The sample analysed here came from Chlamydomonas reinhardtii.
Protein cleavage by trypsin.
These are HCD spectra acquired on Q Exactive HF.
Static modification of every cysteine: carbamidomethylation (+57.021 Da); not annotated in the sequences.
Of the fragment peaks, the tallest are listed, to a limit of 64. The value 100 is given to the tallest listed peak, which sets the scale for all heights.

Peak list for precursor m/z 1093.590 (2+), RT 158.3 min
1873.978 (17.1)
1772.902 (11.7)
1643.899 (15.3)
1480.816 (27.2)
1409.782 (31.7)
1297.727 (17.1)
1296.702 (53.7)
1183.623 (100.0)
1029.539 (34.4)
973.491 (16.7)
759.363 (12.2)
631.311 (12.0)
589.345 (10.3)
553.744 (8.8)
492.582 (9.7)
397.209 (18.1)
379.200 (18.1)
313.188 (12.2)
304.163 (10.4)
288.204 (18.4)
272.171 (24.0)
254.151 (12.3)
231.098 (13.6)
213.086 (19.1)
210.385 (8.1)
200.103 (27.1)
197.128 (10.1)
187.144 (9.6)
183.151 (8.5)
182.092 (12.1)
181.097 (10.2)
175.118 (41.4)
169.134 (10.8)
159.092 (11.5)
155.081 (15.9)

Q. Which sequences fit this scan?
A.
* QALTEYAILPLGSQFIHER: secure

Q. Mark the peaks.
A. 175.118: y1; 304.163: y2; 973.491: y8; 1183.623: y10; 1296.702: y11; 1409.782: y12; 1480.816: y13; 1643.899: y14; 1772.902: y15; 1873.978: y16; 1029.539: y18^2+; 200.103: b2; 313.188: b3; 182.092: b2-H2O; 397.209: b4-NH3; 759.363: b7-H2O; 213.086: TE-H2O internal; 231.098: TE internal